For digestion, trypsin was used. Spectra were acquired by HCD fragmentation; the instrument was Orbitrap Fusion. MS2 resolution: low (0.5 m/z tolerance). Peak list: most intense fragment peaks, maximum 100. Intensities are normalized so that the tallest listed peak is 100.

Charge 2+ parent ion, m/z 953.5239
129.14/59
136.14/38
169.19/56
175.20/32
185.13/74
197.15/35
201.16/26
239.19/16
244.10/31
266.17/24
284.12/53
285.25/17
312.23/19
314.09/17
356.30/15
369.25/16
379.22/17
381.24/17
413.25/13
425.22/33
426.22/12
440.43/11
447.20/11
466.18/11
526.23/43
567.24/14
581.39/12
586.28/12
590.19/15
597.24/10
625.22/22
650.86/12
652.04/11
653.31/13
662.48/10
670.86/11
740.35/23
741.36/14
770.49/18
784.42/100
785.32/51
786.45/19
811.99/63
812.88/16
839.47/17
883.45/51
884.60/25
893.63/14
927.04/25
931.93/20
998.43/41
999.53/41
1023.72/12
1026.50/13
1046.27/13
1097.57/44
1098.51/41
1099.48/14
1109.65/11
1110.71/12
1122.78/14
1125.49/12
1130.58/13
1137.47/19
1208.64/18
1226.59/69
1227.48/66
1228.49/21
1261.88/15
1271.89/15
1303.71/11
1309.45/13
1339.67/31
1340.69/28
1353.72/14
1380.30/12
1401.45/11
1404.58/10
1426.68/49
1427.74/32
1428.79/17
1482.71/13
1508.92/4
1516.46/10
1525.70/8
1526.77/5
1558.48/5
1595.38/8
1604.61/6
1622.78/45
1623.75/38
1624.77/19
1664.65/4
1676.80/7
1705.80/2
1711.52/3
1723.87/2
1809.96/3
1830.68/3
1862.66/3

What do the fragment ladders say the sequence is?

The 2+ precursor ion, m/z 953.5239, has neutral mass 1905.033 Da.

The y series goes from the C-terminus, and its starting value is water plus a proton (19.018):
y1 175.20: +156.18 = R
y2 312.23: +137.03 = H
y3 425.22: +112.99 = L/I
y? 784.42: +359.20 = an unassigned stretch
y? 883.45: +99.03 = V
y? 998.43: +114.98 = D
y? 1097.57: +99.14 = V
y? 1226.59: +129.02 = E
y? 1339.67: +113.08 = L/I
y? 1426.68: +87.01 = S
y? 1525.70: +99.02 = V
y? 1622.78: +97.08 = P
What is left from the last y ion to MH+: 283.26 = perhaps P + W (order unknown)

Beginning at a proton (1.007), read the b ions from the N-terminus:
b2 185.13: +184.12 = perhaps A + L/I, or P + S (order unknown)
b3 284.12: +98.99 = V
b4 381.24: +97.12 = P
b? 567.24: +186.00 = perhaps W, or A + D, or E + G, or S + V (order unknown)

The steps fix <gap 184.12>VPVSLEVDV<gap 359.20>LHR, where a mass stands for residues that they leave open. Any L could be I.

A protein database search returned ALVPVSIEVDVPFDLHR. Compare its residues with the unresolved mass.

Gap 184.12 -> AL (184.121)
Gap 359.20 -> PFD (359.148)
Peptide mass: 1905.036 Da (calculated).

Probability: 99%
Fragment assignments: [(175.20, "y1"), (185.13, "b2"), (266.17, "b3-H2O"), (284.12, "b3"), (312.23, "y2"), (381.24, "b4"), (425.22, "y3"), (426.22, "y3 isotope"), (567.24, "b6"), (662.48, "b7-H2O"), (784.42, "y6"), (785.32, "y6 isotope"), (811.99, "y14++"), (883.45, "y7"), (884.60, "y7 isotope"), (998.43, "y8"), (1097.57, "y9"), (1226.59, "y10"), (1227.48, "y10 isotope"), (1339.67, "y11"), (1340.69, "y11 isotope"), (1426.68, "y12"), (1427.74, "y12 isotope"), (1508.92, "y13-NH3"), (1525.70, "y13"), (1526.77, "y13 isotope"), (1622.78, "y14"), (1623.75, "y14 isotope")]